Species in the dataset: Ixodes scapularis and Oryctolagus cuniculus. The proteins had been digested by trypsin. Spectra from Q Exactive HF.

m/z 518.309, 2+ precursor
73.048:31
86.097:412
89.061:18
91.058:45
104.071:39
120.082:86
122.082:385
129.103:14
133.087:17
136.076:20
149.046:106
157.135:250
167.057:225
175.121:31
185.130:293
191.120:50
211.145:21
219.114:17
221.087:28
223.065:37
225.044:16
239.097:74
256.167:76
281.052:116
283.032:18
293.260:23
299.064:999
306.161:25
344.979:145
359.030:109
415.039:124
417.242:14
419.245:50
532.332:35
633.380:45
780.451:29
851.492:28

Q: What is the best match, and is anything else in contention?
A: LAAFTILMR (confident, 99%)

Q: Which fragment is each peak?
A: 86.097 Imm-L/I; 185.130 b2+; 157.135 a2+; 120.082 Imm-F; 256.167 b3+; 419.245 y3+; 633.380 y5+; 532.332 y4+; 175.121 y1+; 780.451 y6+; 851.492 y7+; 306.161 y2+; 417.242 y7-H2O++